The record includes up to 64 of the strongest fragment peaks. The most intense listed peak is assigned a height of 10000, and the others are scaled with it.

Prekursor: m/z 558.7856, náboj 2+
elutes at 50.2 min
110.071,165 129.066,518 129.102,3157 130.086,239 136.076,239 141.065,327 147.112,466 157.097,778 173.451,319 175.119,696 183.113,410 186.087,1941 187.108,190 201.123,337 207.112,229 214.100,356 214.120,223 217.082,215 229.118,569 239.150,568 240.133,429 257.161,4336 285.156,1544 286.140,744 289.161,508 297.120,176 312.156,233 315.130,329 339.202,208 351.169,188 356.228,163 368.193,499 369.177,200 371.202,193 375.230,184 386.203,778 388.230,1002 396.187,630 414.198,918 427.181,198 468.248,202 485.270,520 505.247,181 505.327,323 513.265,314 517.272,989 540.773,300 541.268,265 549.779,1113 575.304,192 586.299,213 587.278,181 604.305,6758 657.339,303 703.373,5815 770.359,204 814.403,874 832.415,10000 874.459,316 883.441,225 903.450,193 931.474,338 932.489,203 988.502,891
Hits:
  GAGVEVSEVNR | near certain
Modifications: none | Molecular formula: C45H77N15O18 | Precursor error: -0.4 ppm | Share of listed intensity explained: 83% | Protein's organism: Enterocloster citroniae
Identified fragments:
110.071,165 [unassigned] 129.066,518 [b(2)] 129.102,3157 [int GV-CO] 130.086,239 [unassigned] 136.076,239 [unassigned] 141.065,327 [unassigned] 147.112,466 [unassigned] 157.097,778 [int GV] 173.451,319 [unassigned] 175.119,696 [y(1)] 183.113,410 [unassigned] 186.087,1941 [b(3)] 187.108,190 [int VS] 201.123,337 [int VE-CO] 207.112,229 [unassigned] 214.100,356 [unassigned] 214.120,223 [int VN] 217.082,215 [int SE] 229.118,569 [int VE] 239.150,568 [unassigned] 240.133,429 [unassigned] 257.161,4336 [a(4)] 285.156,1544 [b(4)] 286.140,744 [int GVE] 289.161,508 [y(2)] 297.120,176 [unassigned] 312.156,233 [unassigned] 315.130,329 [unassigned] 339.202,208 [unassigned] 351.169,188 [unassigned] 356.228,163 [unassigned] 368.193,499 [unassigned] 369.177,200 [unassigned] 371.202,193 [y(3)-NH3] 375.230,184 [unassigned] 386.203,778 [a(5)] 388.230,1002 [y(3)] 396.187,630 [b(5)-H2O] 414.198,918 [b(5)] 427.181,198 [unassigned] 468.248,202 [unassigned] 485.270,520 [a(6)] 505.247,181 [unassigned] 505.327,323 [unassigned] 513.265,314 [b(6)] 517.272,989 [y(4)] 540.773,300 [unassigned] 541.268,265 [unassigned] 549.779,1113 [prec-H2O^2] 575.304,192 [unassigned] 586.299,213 [y(5)-H2O] 587.278,181 [y(5)-NH3] 604.305,6758 [y(5)] 657.339,303 [unassigned] 703.373,5815 [y(6)] 770.359,204 [unassigned] 814.403,874 [y(7)-H2O] 832.415,10000 [y(7)] 874.459,316 [unassigned] 883.441,225 [unassigned] 903.450,193 [unassigned] 931.474,338 [unassigned] 932.489,203 [unassigned] 988.502,891 [y(9)]

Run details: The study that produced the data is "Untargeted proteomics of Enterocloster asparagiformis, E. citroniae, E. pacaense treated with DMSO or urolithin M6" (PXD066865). Conditions of this sample: material: cell lysate; treatment: vehicle (DMSO); time: 4 h. Enzyme used for proteolysis: trypsin. These spectra were measured on Orbitrap Fusion.